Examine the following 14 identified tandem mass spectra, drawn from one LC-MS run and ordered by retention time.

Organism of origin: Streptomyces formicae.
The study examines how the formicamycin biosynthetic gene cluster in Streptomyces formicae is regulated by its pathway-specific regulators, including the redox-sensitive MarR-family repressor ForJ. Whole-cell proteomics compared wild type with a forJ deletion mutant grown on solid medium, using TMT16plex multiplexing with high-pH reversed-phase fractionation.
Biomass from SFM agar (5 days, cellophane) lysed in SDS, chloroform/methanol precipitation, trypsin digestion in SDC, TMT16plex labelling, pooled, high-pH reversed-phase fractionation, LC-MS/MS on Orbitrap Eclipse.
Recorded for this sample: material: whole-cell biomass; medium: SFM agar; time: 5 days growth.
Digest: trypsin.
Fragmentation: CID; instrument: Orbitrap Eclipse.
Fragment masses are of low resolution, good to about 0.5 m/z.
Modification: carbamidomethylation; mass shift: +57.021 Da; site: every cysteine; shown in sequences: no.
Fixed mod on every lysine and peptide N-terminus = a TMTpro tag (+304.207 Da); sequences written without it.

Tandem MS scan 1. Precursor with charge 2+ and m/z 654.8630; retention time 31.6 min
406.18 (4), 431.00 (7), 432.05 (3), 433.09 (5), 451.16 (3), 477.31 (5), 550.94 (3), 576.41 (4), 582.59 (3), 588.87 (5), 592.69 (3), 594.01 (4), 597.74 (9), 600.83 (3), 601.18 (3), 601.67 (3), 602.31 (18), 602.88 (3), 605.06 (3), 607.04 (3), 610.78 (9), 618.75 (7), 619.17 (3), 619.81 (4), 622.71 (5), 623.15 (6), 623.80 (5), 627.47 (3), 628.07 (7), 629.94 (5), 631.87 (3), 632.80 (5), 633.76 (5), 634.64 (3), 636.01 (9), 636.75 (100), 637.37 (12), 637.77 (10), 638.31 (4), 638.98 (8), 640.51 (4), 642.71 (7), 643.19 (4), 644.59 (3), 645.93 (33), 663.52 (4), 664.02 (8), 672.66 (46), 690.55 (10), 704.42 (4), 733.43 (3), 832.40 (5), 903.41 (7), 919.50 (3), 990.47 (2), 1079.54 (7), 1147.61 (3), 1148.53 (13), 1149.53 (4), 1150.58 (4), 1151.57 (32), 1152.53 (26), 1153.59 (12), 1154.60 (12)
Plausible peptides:
1. TAVQQSASGR (probable, 90%)
Error: -0.3 ppm | Intensity explained: 11% | Protein: Putative DNA-binding protein (KY5_2055c, A0A291Q6G0) | Order taken from the database: A2-V3, Q5-S6, S8-R10
Interpreted peaks:
* 406.18 = b1
* 576.41 = b3
* 645.93 = parent-H2O 2+
* 704.42 = b4
* 733.43 = y7
* 903.41 = y9
* 919.50 = b6
* 990.47 = b7

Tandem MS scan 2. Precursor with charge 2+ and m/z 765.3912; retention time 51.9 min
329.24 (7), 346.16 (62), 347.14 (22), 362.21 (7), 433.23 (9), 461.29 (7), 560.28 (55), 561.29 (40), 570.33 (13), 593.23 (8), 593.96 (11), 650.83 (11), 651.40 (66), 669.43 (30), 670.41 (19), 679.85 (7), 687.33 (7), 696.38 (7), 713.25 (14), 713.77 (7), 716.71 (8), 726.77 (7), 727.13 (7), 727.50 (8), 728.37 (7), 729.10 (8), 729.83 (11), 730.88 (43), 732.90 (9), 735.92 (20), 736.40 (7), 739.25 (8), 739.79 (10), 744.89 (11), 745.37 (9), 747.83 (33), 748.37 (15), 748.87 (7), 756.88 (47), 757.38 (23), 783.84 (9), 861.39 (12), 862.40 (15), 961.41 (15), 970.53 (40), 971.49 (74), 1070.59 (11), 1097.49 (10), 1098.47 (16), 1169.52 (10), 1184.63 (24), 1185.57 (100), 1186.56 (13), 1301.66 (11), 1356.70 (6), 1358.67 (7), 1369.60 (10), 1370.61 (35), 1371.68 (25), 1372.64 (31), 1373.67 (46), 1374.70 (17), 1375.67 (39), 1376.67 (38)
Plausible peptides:
1. GAHVWDVDGNR (confident, 99%)
Error: -1.9 ppm | Intensity explained: 29% | Protein: Glutamate-1-semialdehyde aminotransferase (KY5_0147c, A0A291Q0Z0) | Order taken from the database: W5-D6, G9-R11
Interpreted peaks:
* 346.16 = y3
* 362.21 = b1
* 433.23 = b2
* 461.29 = y4
* 560.28 = y5
* 570.33 = b3
* 651.40 = b4-H2O
* 669.43 = b4
* 756.88 = parent-H2O 2+
* 861.39 = y7
* 970.53 = b6
* 1097.49 = y9
* 1184.63 = b8

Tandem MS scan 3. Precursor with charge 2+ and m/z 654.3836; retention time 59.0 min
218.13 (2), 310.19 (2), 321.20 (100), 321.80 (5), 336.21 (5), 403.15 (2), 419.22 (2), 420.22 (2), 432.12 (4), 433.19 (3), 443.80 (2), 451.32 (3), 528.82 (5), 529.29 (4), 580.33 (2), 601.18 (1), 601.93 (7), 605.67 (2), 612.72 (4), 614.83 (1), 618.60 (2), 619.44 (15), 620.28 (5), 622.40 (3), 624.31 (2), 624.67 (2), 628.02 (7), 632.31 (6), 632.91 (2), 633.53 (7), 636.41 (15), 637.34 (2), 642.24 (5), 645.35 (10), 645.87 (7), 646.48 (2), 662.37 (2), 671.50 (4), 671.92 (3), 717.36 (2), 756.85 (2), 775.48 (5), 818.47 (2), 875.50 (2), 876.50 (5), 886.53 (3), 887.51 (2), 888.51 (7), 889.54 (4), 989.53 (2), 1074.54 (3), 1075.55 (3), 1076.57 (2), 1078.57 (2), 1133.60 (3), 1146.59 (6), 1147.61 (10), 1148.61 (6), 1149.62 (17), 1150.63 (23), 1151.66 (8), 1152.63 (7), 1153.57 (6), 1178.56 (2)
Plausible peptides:
1. NATALITGSR (probable, 90%)
Error: -0.2 ppm | Intensity explained: 6% | Protein: Universal stress protein family (KY5_7201, A0A291QKI6) | Order taken from the database: A2-T3, T7-S9
Interpreted peaks:
* 403.15 = y4-NH3
* 419.22 = b1
* 662.37 = b4
* 717.36 = y7
* 775.48 = b5
* 888.51 = b6
* 1133.60 = b9

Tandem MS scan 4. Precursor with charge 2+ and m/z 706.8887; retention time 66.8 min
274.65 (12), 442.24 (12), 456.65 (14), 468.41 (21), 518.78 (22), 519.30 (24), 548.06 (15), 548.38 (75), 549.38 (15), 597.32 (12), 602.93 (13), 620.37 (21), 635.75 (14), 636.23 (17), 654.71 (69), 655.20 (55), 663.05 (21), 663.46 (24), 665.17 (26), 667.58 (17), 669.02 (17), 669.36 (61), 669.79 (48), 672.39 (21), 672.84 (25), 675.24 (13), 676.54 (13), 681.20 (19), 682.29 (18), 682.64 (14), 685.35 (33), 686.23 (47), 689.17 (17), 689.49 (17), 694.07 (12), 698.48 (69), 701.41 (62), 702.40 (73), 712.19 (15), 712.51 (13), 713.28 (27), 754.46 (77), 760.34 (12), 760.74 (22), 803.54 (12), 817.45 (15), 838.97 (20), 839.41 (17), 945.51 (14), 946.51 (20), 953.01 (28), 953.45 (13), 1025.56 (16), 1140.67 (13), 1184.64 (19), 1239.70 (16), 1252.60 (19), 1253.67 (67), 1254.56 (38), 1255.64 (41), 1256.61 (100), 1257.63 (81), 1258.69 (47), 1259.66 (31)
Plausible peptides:
1. YEDAGALLTR (probable, 90%)
Error: -0.2 ppm | Intensity explained: 7% | Order taken from the database: A4-R10
Interpreted peaks:
* 468.41 = b1
* 597.32 = b2
* 701.41 = y7
* 712.19 = b3
* 945.51 = y9

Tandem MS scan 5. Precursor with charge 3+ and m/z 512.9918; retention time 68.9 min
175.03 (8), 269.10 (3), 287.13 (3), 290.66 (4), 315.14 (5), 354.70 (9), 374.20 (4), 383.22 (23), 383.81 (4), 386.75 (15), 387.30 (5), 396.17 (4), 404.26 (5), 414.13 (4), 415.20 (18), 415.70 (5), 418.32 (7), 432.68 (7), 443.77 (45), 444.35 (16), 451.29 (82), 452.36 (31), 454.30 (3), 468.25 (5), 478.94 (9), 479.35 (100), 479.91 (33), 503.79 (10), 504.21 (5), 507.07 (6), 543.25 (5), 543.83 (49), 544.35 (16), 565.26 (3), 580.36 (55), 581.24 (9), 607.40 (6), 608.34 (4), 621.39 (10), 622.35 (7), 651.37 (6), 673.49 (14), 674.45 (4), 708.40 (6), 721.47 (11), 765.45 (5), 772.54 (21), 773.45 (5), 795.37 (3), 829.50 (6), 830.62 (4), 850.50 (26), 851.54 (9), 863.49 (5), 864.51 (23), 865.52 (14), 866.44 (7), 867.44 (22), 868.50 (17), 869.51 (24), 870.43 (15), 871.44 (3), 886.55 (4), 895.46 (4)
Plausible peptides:
1. VIGVVGGAEK (confident, 99%)
Error: +0.2 ppm | Intensity explained: 63% | Protein: Putative oxidoreductase (KY5_0788c, A0A291Q2T8) | Order taken from the database: I2-V4
Interpreted peaks:
* 290.66 = y2 2+
* 354.70 = y4 2+
* 383.22 = y5 2+
* 386.75 = b5 2+
* 404.26 = b1
* 415.20 = b6 2+
* 432.68 = y6 2+
* 443.77 = b7 2+
* 451.29 = y1
* 452.36 = y1 isotope
* 479.35 = b8 2+
* 543.83 = b9 2+
* 580.36 = y2
* 581.24 = y2 isotope
* 651.37 = y3
* 673.49 = b4
* 674.45 = b4 isotope
* 708.40 = y4
* 765.45 = y5
* 772.54 = b5
* 773.45 = b5 isotope
* 829.50 = b6
* 830.62 = b6 isotope
* 864.51 = y6
* 865.52 = y6 isotope
* 886.55 = b7

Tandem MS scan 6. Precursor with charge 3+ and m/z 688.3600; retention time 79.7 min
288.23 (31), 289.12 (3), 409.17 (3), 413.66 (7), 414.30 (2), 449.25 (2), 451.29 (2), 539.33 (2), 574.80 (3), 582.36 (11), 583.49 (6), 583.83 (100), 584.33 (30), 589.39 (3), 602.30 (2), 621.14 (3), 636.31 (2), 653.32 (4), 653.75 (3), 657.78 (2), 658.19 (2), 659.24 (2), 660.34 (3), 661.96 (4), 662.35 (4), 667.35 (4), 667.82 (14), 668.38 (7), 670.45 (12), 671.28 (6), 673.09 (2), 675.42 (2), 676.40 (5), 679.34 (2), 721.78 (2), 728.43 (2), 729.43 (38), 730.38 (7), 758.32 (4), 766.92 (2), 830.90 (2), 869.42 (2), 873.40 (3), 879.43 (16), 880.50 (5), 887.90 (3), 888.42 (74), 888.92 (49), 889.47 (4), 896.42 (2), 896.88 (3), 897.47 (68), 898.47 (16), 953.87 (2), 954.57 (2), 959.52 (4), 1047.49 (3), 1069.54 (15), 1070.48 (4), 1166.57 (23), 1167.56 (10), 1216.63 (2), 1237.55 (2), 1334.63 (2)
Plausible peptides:
1. GGYFPAPPVDHFADLR (confident, 99%)
Error: -0.7 ppm | Intensity explained: 67% | Order taken from the database: G1-Y3, P8-V9, H11-D14, L15-R16
Interpreted peaks:
* 288.23 = y2
* 574.80 = y10-H2O 2+
* 582.36 = b3
* 583.83 = y10 2+
* 653.32 = b10 2+
* 667.82 = y12 2+
* 729.43 = b4
* 730.38 = b4 isotope
* 758.32 = y6
* 873.40 = y7
* 879.43 = b6-H2O or b14-H2O 2+
* 888.42 = b14 2+
* 897.47 = b6
* 898.47 = b6 isotope
* 1069.54 = y9
* 1070.48 = y9 isotope
* 1166.57 = y10
* 1167.56 = y10 isotope
* 1237.55 = y11
* 1334.63 = y12

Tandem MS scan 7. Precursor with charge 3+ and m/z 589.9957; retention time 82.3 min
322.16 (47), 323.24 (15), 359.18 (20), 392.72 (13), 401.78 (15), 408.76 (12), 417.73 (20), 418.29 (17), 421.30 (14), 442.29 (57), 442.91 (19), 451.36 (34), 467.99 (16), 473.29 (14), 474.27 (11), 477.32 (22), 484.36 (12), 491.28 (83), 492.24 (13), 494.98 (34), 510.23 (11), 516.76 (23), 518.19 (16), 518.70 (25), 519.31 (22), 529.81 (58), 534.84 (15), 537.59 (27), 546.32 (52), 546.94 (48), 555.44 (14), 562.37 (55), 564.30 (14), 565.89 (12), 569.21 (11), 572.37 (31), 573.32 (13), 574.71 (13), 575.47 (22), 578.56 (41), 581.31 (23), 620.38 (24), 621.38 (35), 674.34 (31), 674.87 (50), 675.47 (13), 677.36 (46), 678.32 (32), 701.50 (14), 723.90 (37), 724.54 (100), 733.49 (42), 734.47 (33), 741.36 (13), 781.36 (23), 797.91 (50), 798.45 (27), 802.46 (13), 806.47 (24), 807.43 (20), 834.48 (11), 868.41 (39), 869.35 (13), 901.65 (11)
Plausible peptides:
1. FPAITQEGQAVFR (probable, 90%)
Error: +0.7 ppm | Intensity explained: 25% | Protein: Beta-ketoacyl-[acyl-carrier-protein] synthase III (fabH, A0A291Q7T2) | Order taken from the database: F1-I4, G8-A10
Interpreted peaks:
* 322.16 = y2
* 421.30 = y3
* 467.99 = y8 2+
* 518.19 = y9 2+
* 546.32 = b7 2+
* 574.71 = y10 2+ or b8 2+
* 620.38 = y5 or b3
* 674.34 = b10 2+
* 677.36 = y6
* 723.90 = b11 2+
* 733.49 = b4
* 797.91 = b12 2+
* 806.47 = y7
* 834.48 = b5

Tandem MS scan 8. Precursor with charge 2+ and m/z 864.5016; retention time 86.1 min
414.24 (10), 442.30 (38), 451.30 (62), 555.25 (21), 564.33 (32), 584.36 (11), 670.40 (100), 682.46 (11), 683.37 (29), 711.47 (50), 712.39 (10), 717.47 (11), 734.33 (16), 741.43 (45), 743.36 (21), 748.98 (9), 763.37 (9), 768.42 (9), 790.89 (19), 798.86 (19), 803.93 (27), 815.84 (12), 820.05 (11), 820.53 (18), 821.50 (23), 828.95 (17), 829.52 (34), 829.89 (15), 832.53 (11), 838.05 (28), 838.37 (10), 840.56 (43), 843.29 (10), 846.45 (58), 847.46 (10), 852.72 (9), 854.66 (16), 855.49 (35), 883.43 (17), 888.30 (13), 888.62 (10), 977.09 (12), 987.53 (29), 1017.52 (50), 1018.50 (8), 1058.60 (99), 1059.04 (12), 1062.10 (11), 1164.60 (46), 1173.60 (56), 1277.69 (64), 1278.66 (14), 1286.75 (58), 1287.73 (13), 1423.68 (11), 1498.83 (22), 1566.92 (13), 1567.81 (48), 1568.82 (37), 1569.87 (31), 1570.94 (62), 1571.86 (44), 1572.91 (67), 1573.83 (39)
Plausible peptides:
1. HLDAFEFLK (confident, 99%)
Error: -1.0 ppm | Intensity explained: 49% | Protein: Adenosine deaminase (add, A0A291QEQ8) | Order taken from the database: none
Interpreted peaks:
* 414.24 = a1
* 442.30 = b1
* 451.30 = y1
* 555.25 = b2
* 564.33 = y2
* 670.40 = b3
* 711.47 = y3
* 712.39 = y3 isotope
* 741.43 = b4
* 840.56 = y4
* 855.49 = parent-H2O 2+
* 888.62 = b5
* 987.53 = y5
* 1017.52 = b6
* 1018.50 = b6 isotope
* 1058.60 = y6
* 1164.60 = b7
* 1173.60 = y7
* 1277.69 = b8
* 1278.66 = b8 isotope
* 1286.75 = y8
* 1287.73 = y8 isotope

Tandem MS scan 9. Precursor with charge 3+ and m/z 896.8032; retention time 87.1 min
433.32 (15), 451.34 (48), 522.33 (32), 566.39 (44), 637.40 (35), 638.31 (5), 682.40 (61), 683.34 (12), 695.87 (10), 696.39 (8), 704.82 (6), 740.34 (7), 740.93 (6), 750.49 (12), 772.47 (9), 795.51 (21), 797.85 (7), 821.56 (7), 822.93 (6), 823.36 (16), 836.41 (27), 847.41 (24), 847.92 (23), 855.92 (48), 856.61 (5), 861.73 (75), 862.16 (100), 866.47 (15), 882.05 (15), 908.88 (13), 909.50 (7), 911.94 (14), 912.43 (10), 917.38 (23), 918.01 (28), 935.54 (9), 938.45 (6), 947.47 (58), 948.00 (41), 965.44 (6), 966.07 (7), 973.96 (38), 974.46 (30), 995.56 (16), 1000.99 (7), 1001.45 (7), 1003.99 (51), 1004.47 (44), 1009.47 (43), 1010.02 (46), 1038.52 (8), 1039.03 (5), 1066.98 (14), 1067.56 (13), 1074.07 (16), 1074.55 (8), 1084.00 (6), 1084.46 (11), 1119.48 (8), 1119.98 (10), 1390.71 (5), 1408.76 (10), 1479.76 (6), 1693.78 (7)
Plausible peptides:
1. QPEIYGSDTLADVEALCAK (confident, 99%)
Error: -3.6 ppm | Intensity explained: 37% | Protein: 3-dehydroquinate dehydratase (aroQ, A0A291Q5C3) | Order taken from the database: P2-I4, G6-L10
Interpreted peaks:
* 433.32 = b1
* 451.34 = y1
* 522.33 = y2
* 682.40 = y3
* 683.34 = y3 isotope
* 695.87 = b10-H2O 2+
* 704.82 = b10 2+
* 740.34 = b11 2+
* 772.47 = b4
* 795.51 = y4
* 797.85 = b12 2+
* 847.41 = b13 2+
* 866.47 = y5
* 911.94 = b14 2+
* 935.54 = b5
* 938.45 = b15-H2O 2+
* 947.47 = b15 2+
* 974.46 = b6-H2O
* 995.56 = y6
* 1003.99 = b16 2+
* 1084.46 = b17 2+
* 1119.48 = b18 2+
* 1390.71 = b10-H2O
* 1408.76 = b10
* 1479.76 = b11
* 1693.78 = b13

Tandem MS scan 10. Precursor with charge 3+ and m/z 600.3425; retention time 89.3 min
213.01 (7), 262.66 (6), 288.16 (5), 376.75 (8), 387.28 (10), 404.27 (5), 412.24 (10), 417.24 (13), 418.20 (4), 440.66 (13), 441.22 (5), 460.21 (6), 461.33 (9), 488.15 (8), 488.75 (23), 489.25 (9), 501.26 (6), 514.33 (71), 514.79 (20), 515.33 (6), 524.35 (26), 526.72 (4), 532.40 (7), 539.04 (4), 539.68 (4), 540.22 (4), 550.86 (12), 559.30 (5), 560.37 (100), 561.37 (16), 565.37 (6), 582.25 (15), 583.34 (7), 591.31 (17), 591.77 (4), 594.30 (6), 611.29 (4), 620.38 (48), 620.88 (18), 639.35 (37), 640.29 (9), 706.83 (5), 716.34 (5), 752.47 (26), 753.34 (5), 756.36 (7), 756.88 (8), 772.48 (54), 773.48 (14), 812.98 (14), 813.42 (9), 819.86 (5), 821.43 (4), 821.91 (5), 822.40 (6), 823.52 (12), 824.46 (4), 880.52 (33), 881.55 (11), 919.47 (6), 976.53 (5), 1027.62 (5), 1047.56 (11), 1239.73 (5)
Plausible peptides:
1. VGVPDFGALDHVLR (confident, 99%)
Error: -0.3 ppm | Intensity explained: 73% | Protein: Uncharacterized protein (KY5_0196, A0A291Q141) | Order taken from the database: P4-D5
Interpreted peaks:
* 262.66 = y4 2+
* 288.16 = y2
* 376.75 = y6 2+
* 387.28 = y3
* 404.27 = b1
* 412.24 = y7 2+
* 440.66 = y8 2+
* 461.33 = b2
* 488.75 = b7 2+
* 514.33 = y9 2+
* 524.35 = y4
* 532.40 = a3
* 560.37 = b3
* 561.37 = b3 isotope
* 611.29 = y11-H2O 2+
* 620.38 = y11 2+
* 639.35 = y5
* 640.29 = y5 isotope
* 706.83 = b11 2+
* 752.47 = y6
* 753.34 = y6 isotope
* 756.36 = b12 2+
* 772.48 = b5
* 773.48 = b5 isotope
* 812.98 = b13 2+
* 823.52 = y7
* 824.46 = y7 isotope
* 880.52 = y8
* 881.55 = y8 isotope
* 919.47 = b6
* 976.53 = b7
* 1027.62 = y9
* 1047.56 = b8
* 1239.73 = y11

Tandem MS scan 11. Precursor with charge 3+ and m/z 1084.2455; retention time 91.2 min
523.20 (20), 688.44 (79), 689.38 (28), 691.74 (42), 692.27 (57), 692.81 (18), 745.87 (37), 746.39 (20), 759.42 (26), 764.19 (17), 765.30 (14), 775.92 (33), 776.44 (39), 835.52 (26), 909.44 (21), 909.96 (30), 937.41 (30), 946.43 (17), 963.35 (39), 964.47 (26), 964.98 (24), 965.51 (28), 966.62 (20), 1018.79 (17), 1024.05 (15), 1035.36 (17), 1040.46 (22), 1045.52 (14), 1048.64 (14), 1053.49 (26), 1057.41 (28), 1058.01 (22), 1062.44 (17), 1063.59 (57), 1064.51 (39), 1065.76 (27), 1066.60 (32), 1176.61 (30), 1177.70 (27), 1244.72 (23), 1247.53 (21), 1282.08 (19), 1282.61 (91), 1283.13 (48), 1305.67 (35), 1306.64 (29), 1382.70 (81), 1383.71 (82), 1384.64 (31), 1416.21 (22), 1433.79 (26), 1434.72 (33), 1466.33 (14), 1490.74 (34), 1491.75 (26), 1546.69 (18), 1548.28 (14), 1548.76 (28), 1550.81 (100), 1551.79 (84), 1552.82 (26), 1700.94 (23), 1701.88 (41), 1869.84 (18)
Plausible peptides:
1. GWTDVTVLEQGPLPAPGGSTSHAPGLVFR (probable, 90%)
Error: +1.2 ppm | Intensity explained: 60% | Protein: Dimethylglycine oxidase (KY5_1140, A0A291Q3R3) | Order taken from the database: G1-V7, P12-L13, P14-A15, P16-G18, S19-H22, P24-L26, V27-R29
Interpreted peaks:
* 688.44 = y6
* 689.38 = y6 isotope
* 691.74 = y14 2+
* 745.87 = b11 2+
* 746.39 = b4-H2O
* 759.42 = y7
* 775.92 = y16 2+
* 909.96 = y19 2+
* 946.43 = b6-H2O
* 964.98 = y20-NH3 2+ or y20-H2O 2+
* 965.51 = y9-H2O
* 966.62 = y9-H2O isotope
* 1040.46 = b18 2+
* 1045.52 = b7-H2O
* 1063.59 = b7
* 1064.51 = b7 isotope
* 1066.60 = y10-H2O
* 1176.61 = b8
* 1177.70 = b8 isotope
* 1282.61 = b23 2+
* 1305.67 = b9
* 1306.64 = b9 isotope
* 1382.70 = y14
* 1383.71 = y14 isotope
* 1416.21 = b26 2+
* 1433.79 = b10
* 1490.74 = b11
* 1491.75 = b11 isotope
* 1550.81 = y16
* 1551.79 = y16 isotope
* 1700.94 = b13

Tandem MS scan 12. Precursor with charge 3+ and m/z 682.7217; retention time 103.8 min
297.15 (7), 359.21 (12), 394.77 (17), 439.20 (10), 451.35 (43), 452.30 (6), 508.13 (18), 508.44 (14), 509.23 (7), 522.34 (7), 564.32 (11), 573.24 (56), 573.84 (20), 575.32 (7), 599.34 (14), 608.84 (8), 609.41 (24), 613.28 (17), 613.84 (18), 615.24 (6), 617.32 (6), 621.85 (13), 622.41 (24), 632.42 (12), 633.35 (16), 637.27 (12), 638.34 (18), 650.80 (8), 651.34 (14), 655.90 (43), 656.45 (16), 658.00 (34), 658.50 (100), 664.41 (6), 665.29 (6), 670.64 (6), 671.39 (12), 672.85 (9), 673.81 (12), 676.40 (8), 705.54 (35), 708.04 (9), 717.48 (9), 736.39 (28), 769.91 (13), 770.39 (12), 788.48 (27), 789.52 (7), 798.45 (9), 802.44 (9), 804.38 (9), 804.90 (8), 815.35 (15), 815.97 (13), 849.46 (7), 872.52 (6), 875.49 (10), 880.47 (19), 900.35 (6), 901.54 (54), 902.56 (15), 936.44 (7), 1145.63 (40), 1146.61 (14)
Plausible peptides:
1. AVLEALPAQLVEGFER (confident, 99%)
Error: -2.4 ppm | Intensity explained: 42% | Protein: Putative SyrP-like protein (KY5_3449c, A0A291QAE0) | Order taken from the database: A1-E4, P7-Q9, F14-E15
Interpreted peaks:
* 451.35 = y3
* 452.30 = y3 isotope
* 508.13 = y4
* 573.24 = y10 2+
* 599.34 = b9 2+
* 637.27 = y5
* 655.90 = b10 2+
* 705.54 = b11 2+
* 717.48 = b4
* 736.39 = y6
* 769.91 = b12 2+
* 788.48 = b5
* 798.45 = b13 2+
* 849.46 = y7
* 901.54 = b6
* 902.56 = b6 isotope
* 936.44 = b15 2+
* 1145.63 = y10
* 1146.61 = y10 isotope

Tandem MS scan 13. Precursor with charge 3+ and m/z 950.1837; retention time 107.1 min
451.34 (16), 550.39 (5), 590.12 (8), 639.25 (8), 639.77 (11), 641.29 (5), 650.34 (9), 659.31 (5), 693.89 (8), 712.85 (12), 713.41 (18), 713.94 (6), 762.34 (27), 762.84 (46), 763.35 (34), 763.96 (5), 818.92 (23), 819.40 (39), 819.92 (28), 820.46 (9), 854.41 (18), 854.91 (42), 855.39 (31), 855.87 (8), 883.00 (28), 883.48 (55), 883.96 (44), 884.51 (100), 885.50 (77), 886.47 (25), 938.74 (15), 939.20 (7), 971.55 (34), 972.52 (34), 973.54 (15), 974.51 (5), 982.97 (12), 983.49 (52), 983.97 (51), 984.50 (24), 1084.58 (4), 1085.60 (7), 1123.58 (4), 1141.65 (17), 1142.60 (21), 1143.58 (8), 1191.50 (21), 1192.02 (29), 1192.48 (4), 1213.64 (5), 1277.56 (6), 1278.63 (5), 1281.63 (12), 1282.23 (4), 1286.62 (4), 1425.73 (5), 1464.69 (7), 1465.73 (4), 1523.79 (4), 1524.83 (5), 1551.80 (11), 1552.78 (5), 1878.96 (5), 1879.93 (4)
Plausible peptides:
1. GVATDTDDVVFVLAGLSPGAGSLIGGR (probable, 90%)
Error: -0.4 ppm | Intensity explained: 33% | Protein: N-acetylglucosamine-6P-responsive transcriptional repressor NagC, ROK family (KY5_0415, A0A291Q1N2) | Order taken from the database: G1-V9, F11-V12, P18-A20, G21-R27
Interpreted peaks:
* 590.12 = b9 2+
* 639.25 = b10 2+
* 641.29 = y7-H2O
* 659.31 = y7
* 712.85 = y16 2+ or b11 2+
* 762.34 = b12 2+
* 819.40 = b13 2+
* 854.91 = b14 2+
* 883.00 = b15 2+
* 884.51 = y10
* 971.55 = y11
* 983.49 = b17 2+
* 1084.58 = y12
* 1123.58 = y13-H2O
* 1141.65 = y13
* 1277.56 = b10
* 1278.63 = b10 isotope
* 1523.79 = b12

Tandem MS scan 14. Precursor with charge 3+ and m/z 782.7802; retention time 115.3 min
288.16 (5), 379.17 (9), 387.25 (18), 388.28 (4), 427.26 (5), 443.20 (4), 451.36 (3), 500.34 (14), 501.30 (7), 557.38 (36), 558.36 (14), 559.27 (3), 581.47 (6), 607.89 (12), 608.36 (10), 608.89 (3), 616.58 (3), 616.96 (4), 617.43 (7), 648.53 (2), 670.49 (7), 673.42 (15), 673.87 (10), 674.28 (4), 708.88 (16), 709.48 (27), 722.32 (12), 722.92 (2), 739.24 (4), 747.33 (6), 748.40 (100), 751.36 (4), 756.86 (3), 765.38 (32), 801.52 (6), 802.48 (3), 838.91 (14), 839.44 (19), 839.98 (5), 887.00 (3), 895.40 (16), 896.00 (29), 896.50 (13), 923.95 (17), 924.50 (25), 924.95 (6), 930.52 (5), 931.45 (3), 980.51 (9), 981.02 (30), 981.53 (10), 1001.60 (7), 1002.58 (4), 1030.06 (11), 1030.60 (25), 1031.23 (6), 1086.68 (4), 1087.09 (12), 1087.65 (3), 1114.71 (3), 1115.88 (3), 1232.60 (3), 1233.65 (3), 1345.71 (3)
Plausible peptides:
1. VLVVDDDTALAEMLGIVLR (probable, 90%)
Error: -0.6 ppm | Intensity explained: 40% | Order taken from the database: V1-A9
Interpreted peaks:
* 288.16 = y2
* 387.25 = y3
* 388.28 = y3 isotope
* 500.34 = y4
* 557.38 = y5
* 558.36 = y5 isotope
* 607.89 = b9-H2O 2+
* 616.96 = b9 2+
* 670.49 = y6
* 673.42 = b10 2+
* 708.88 = b11 2+
* 801.52 = y7
* 802.48 = y7 isotope
* 839.44 = b13 2+
* 895.40 = b14 2+
* 923.95 = b15 2+
* 930.52 = y8
* 931.45 = y8 isotope
* 981.02 = b16 2+
* 1001.60 = y9
* 1002.58 = y9 isotope
* 1030.06 = b17 2+
* 1087.09 = b18 2+
* 1114.71 = y10
* 1232.60 = b9
* 1345.71 = b10